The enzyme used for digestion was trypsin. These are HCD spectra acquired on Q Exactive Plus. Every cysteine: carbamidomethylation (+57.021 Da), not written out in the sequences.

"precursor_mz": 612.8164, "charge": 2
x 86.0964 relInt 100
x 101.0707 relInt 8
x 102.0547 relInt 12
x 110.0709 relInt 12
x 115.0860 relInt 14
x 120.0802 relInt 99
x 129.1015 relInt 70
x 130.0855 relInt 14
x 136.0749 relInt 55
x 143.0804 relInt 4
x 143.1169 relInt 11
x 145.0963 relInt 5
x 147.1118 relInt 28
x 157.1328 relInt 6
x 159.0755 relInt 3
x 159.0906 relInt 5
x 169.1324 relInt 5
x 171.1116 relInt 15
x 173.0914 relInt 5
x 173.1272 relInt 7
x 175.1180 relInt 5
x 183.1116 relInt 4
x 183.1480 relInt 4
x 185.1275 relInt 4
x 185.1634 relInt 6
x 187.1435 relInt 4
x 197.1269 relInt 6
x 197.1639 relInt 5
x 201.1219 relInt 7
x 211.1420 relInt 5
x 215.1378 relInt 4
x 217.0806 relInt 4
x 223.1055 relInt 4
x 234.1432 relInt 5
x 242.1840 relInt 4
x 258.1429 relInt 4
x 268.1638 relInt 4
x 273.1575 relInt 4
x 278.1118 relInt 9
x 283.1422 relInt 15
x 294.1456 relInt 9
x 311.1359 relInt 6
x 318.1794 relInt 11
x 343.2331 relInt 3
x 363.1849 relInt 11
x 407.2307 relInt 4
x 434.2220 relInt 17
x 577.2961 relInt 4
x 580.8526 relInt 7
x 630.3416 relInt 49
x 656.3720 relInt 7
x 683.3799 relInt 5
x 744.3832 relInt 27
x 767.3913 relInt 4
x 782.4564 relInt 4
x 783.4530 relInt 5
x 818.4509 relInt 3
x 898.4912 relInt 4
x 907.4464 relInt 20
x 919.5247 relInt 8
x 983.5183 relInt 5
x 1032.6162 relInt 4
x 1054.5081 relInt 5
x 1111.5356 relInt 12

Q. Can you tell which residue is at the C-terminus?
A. The residue is lysine (K).

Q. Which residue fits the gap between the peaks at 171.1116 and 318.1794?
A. Observed difference: 147.0678. Matching residue: phenylalanine (F). Residue mass: 147.0684.

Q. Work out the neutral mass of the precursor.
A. Subtract 1.00728 from the m/z and multiply the result by 2: 1223.618 Da.

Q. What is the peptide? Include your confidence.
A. LGFYNPVASEK 99%

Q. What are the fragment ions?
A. immonium L/I = 86.0964 | immonium F = 120.0802 | y1-H2O = 129.1015 | immonium Y = 136.0749 | y6 = 630.3416 | y1 = 147.1118 | y7 = 744.3832 | y8 = 907.4464 | y4 = 434.2220 | b2 = 171.1116 | internal FY-CO = 283.1422 | y1-NH3 = 130.0855 | immonium E = 102.0547 | y10 = 1111.5356 | y3 = 363.1849 | b3 = 318.1794 | a2 = 143.1169 | internal YN = 278.1118 | internal FY = 311.1359 | internal PV = 197.1269 | internal PV-CO = 169.1324 | y9 = 1054.5081 | internal PVA = 268.1638 | y2-H2O = 258.1429 | internal SE = 217.0806 | internal AS = 159.0755

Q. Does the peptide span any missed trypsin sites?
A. It has none.

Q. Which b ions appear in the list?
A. b2 and b3.

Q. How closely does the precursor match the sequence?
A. The theoretical value, m/z 612.8166, yields a relative error of -0.3 ppm.